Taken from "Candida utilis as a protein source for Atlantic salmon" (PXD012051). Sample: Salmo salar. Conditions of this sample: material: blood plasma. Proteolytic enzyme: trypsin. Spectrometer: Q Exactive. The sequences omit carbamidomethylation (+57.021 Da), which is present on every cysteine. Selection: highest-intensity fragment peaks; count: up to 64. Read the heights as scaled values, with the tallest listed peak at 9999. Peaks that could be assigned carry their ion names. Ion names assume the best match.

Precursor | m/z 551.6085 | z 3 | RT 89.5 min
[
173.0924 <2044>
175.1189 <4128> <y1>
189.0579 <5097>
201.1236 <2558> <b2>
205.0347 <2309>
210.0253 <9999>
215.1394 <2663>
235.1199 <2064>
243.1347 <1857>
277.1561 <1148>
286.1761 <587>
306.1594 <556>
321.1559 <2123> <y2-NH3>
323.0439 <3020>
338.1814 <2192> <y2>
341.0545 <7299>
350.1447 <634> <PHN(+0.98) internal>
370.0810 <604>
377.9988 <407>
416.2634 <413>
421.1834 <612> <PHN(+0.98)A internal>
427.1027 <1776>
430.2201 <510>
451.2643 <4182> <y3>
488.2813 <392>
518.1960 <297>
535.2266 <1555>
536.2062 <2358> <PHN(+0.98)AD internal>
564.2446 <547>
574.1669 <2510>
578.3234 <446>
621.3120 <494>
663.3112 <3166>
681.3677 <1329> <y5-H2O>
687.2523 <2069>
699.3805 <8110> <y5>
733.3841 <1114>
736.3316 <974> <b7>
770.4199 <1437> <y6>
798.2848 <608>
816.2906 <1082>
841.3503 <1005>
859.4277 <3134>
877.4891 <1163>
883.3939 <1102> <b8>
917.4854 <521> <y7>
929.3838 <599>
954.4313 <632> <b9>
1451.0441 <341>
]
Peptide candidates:
- LSPHN(+0.98)ADFAFTLYR, probable, 90%
Modified residues: deamidation on N5; Formula: C77H109N19O22; Calculated monoisotopic mass: 1651.7995 Da; Precursor error: +2.5 ppm; Matched intensity: 34%